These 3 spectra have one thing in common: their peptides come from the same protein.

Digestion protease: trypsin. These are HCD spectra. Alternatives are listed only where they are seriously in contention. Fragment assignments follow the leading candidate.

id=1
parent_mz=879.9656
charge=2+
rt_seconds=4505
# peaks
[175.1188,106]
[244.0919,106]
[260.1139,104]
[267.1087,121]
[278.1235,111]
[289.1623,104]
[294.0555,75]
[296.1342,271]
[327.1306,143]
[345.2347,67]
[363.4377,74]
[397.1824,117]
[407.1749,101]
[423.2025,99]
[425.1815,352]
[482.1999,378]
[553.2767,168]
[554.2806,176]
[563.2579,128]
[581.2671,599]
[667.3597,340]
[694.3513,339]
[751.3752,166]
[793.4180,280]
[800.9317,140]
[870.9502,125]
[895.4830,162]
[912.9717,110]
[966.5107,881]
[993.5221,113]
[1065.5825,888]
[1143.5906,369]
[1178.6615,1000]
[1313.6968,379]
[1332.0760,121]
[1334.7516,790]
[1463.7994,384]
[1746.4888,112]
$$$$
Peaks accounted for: 175.1188: y1 +R, 289.1623: y2 +N, 554.2806: y5 +AGH, 667.3597: y6 +I, 895.4830: y8 +EV, 966.5107: y9 +A, 1065.5825: y10 +V, 1178.6615: y11 +L, 1334.7516: y13 +GV, 1463.7994: y14 +E, 800.9317: y15++ +H, 296.1342: b3 +ASH, 425.1815: b4 +E, 482.1999: b5 +G, 581.2671: b6 +V, 694.3513: b7 +L, 793.4180: b8 +V, 278.1235: b3-H2O, 563.2579: b6-H2O, 397.1824: a4, 553.2767: a6, 870.9502: p-H2O++, 267.1087: internal HE
Best match: ASHEGVLVAEVIAGHNR (prob. 0.99)

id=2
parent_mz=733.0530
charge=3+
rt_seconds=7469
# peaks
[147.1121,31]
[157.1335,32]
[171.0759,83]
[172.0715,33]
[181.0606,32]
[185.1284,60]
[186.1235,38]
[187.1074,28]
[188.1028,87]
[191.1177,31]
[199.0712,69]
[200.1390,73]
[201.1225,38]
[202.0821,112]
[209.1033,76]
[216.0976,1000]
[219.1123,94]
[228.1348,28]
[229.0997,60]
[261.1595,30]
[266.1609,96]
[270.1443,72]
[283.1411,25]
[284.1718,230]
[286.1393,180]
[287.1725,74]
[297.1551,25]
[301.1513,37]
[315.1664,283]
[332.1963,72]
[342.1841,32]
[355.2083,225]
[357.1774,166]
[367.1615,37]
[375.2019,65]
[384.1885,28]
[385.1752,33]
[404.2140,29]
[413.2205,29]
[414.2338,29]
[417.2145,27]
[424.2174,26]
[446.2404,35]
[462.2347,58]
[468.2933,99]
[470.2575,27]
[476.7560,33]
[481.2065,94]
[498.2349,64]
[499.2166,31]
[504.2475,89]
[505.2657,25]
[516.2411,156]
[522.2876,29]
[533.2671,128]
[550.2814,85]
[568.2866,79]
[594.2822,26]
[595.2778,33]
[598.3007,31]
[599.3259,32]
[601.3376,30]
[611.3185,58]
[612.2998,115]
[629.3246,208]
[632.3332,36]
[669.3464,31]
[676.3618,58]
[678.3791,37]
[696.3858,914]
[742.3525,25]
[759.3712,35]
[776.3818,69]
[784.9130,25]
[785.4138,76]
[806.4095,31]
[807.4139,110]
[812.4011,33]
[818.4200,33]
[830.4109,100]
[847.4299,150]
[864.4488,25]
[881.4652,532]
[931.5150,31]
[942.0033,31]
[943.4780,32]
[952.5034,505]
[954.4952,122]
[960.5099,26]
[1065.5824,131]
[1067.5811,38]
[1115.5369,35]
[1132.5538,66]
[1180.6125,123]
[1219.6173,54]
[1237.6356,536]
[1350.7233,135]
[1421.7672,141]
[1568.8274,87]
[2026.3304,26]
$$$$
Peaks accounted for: 147.1121: y1 +K, 284.1718: y2 +H, 355.2083: y3 +A, 468.2933: y4 +L, 599.3259: y5 +M, 696.3858: y6 +P, 881.4652: y8 +GQ, 952.5034: y9 +A, 476.7560: y9++, 1065.5824: y10 +I, 1180.6125: y11 +D, 1237.6356: y12 +G, 1350.7233: y13 +I, 1421.7672: y14 +A, 1568.8274: y15 +F, 784.9130: y15++, 942.0033: y18++ +SNI, 216.0976: b2 +TN, 315.1664: b3 +V, 516.2411: b5 +SN, 629.3246: b6 +I, 847.4299: b8 +FA, 960.5099: b9 +I, 1132.5538: b11 +GD, 266.1609: y2-H2O, 807.4139: y7-NH3, 404.2140: y7-NH3++, 864.4488: y8-NH3, 1219.6173: y12-H2O, 199.0712: b2-NH3, 297.1551: b3-H2O, 384.1885: b4-H2O, 385.1752: b4-NH3, 498.2349: b5-H2O, 499.2166: b5-NH3, 611.3185: b6-H2O, 612.2998: b6-NH3, 759.3712: b7-NH3, 830.4109: b8-NH3, 943.4780: b9-NH3, 1115.5369: b11-NH3, 188.1028: a2, 287.1725: a3, 157.1335: internal AI-CO, 185.1284: internal AI, 187.1074: internal VS, 191.1177: internal FA-CO, 200.1390: internal NI-CO, 202.0821: internal SN, 209.1033: internal AH, 219.1123: internal FA, 228.1348: internal NI, 229.0997: internal PM, 261.1595: internal IF, 283.1411: internal GQP, 286.1393: internal IGD, 301.1513: internal NVS, 332.1963: internal IFA, 342.1841: internal PML, 357.1774: internal AIGD, 375.2019: internal NIF, 413.2205: internal PMLA, 414.2338: internal VSNI, 446.2404: internal NIFA, 462.2347: internal SNIF, 550.2814: internal PMLAH
Best match: TNVSNIFAIGDIAGQPMLAHK (prob. 0.99)

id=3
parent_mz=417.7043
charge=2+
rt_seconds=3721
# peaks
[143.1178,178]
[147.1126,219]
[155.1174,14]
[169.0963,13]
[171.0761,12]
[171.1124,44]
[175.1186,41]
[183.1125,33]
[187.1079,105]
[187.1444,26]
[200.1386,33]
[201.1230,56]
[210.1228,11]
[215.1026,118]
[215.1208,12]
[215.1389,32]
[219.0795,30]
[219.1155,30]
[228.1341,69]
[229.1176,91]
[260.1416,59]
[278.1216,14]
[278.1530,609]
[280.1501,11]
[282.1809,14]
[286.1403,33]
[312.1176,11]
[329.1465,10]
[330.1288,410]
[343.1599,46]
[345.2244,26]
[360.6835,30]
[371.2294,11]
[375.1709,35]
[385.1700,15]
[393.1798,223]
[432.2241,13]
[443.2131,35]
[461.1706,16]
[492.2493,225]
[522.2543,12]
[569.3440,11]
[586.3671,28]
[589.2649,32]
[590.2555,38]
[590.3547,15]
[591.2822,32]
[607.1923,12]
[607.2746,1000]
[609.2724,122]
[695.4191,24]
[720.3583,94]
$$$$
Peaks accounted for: 147.1126: y1 +K, 278.1530: y2 +M, 393.1798: y3 +D, 492.2493: y4 +V, 607.2746: y5 +D, 720.3583: y6 +I, 360.6835: y6++, 228.1341: b3 +GGI, 343.1599: b4 +D, 260.1416: y2-H2O, 375.1709: y3-H2O, 589.2649: y5-H2O, 210.1228: b3-H2O, 200.1386: a3, 143.1178: internal GI-CO, 171.1124: internal GI, 187.1079: internal DV-CO, 201.1230: internal ID-CO, 215.1026: internal DV, 229.1176: internal ID, 286.1403: internal GID, 330.1288: internal DVD, 443.2131: internal IDVD, 461.1706: internal DVDM
Best match: GGIDVDMK (prob. 0.99)

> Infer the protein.
Dihydrolipoyl dehydrogenase (B9G79_14605, A0A1Z3NB53, Bdellovibrio bacteriovorus).

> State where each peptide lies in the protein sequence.
GGIDVDMK (75-82), TNVSNIFAIGDIAGQPMLAHK (302-322), ASHEGVLVAEVIAGHNR (323-339).

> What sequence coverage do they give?
They account for 46 of the protein's 473 residues (10%).